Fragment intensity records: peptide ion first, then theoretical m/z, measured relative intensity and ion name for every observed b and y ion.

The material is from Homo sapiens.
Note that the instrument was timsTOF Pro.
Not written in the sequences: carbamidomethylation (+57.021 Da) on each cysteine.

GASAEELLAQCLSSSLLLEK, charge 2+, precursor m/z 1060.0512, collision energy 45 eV
389.239	100	y3
416.178	21	b5
502.324	45	y4
545.220	70	b6
658.304	71	b7
702.440	45	y6
771.388	62	b8
789.472	19	y7
842.425	47	b9
876.504	38	y8
970.484	24	b10
989.588	48	y9
1130.515	18	b11
1243.599	9	b12
1277.677	21	y11
1348.714	43	y12
1461.798	19	y13

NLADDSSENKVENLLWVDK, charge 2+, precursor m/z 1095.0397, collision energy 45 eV
361.208	90	y3
414.198	56	b4
547.287	100	y4
616.257	51	b6
660.372	82	y5
1016.541	13	y8
1115.609	51	y9
1243.704	51	y10
1302.581	56	b12
1357.747	37	y11
1529.708	34	b14
1642.792	34	b15

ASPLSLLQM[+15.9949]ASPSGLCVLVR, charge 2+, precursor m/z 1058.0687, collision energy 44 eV
274.187	77	y2
387.271	96	y3
456.245	89	b5
486.340	66	y4
569.329	91	b6
646.370	49	y5
682.413	100	b7
810.472	53	b8
903.508	81	y8
957.507	62	b9
1000.561	55	y9
1028.544	23	b10
1087.593	70	y10
1115.577	96	b11
1158.630	53	y11
1305.665	94	y12
1433.724	21	y13
1546.808	19	y14

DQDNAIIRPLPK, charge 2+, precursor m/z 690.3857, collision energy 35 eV
244.166	70	y2
357.250	44	y3
359.120	100	b3
454.302	44	y4
473.163	93	b4
544.200	71	b5
610.404	94	y5
657.284	78	b6
723.488	50	y6
836.572	52	y7
907.609	31	y8
926.469	60	b8
1021.652	49	y9
1136.606	66	b10
1136.679	41	y10

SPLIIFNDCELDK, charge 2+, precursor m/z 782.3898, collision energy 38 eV
262.140	65	y2
298.176	94	b3
411.260	100	b4
524.344	41	b5
664.297	39	y5
671.413	26	b6
779.324	39	y6
893.367	57	y7
1040.435	71	y8
1153.519	20	y9
1302.640	46	b11
1379.688	21	y11

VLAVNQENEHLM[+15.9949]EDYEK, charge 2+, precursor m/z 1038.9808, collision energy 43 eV
213.160	27	b2
284.197	62	b3
383.265	55	b4
439.219	46	y3
497.308	31	b5
554.246	100	y4
683.288	77	y5
754.409	43	b7
830.324	26	y6
868.452	25	b8
943.408	41	y7
997.495	48	b9
1080.467	45	y8
1134.554	23	b10
1247.638	43	b11
1323.552	34	y10
1394.673	27	b12

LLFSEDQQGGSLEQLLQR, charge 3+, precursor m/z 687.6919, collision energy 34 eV
227.175	36	b2
303.178	51	y2
374.244	16	b3
393.727	41	y6^2
416.262	95	y3
450.269	41	y7^2
461.276	49	b4
529.346	37	y4
590.318	37	b5
657.404	100	y5
705.345	34	b6
786.447	70	y6
833.404	31	b7
844.416	35	y15^2
899.531	25	y7
961.463	13	b8
986.563	39	y8
1018.484	31	b9
1043.584	27	y9
1075.505	22	b10
1100.606	7	y10
1162.537	18	b11
1275.622	25	b12
1404.664	13	b13

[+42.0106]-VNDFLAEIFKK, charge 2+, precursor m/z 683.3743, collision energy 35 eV
256.129	28	b2
275.208	4	y2
371.156	100	b3
422.276	21	y3
518.225	41	b4
535.360	15	y4
631.309	20	b5
664.403	25	y5
702.346	8	b6
735.440	36	y6
831.388	11	b7
848.524	34	y7
944.472	9	b8
995.592	11	y8
1110.619	18	y9
1224.662	12	y10

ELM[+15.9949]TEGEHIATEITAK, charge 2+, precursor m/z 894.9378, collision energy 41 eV
218.150	40	y2
319.198	100	y3
390.169	70	b3
432.282	57	y4
491.217	21	b4
561.324	79	y5
620.260	65	b5
662.372	40	y6
677.281	49	b6
733.409	44	y7
806.324	37	b7
846.493	31	y8
943.383	17	b8
983.552	24	y9
1056.467	30	b9
1112.595	41	y10
1127.504	8	b10
1169.616	46	y11
1228.551	33	b11
1399.706	27	y13
1470.678	17	b13
1571.726	8	b14

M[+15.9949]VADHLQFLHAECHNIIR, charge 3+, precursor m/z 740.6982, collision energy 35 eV
247.111	51	b2
318.148	42	b3
326.698	40	y5^2
401.287	22	y3
406.713	61	y6^2
433.175	59	b4
479.726	64	b8^2
506.753	56	y8^2
515.330	38	y4
570.234	45	b5
575.283	86	y9^2
604.798	48	b10^2
631.825	46	y10^2
640.316	55	b11^2
652.389	48	y5
683.318	66	b6
704.838	82	b12^2
705.359	8	y11^2
769.388	33	y12^2
811.377	30	b7
812.420	44	y6
825.930	100	y13^2
894.460	39	y14^2
910.404	73	b15^2
941.462	19	y7
951.973	68	y15^2
958.445	21	b8
987.492	64	y16^2
1012.499	69	y8
1037.026	45	y17^2
1071.529	42	b9
1149.558	38	y9

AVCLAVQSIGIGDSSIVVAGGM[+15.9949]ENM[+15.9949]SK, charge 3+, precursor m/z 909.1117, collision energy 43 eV
444.228	19	b4
478.694	48	y9^2
495.223	9	y4
515.265	69	b5
614.333	53	b6
742.392	36	b7
828.323	10	y7
829.424	41	b8
885.344	100	y8
942.508	27	b9
956.381	21	y9
999.529	19	b10
1055.450	36	y10
1112.613	8	b11
1154.518	17	y11
1169.635	7	b12
1327.645	36	y26^2
1354.634	9	y13

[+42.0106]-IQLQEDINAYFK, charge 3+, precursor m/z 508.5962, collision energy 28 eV
284.160	70	b2
397.245	75	b3
500.243	100	y8^2
525.303	52	b4
564.272	65	y9^2
620.814	98	y10^2
999.478	65	y8
1127.537	55	y9
1240.621	13	y10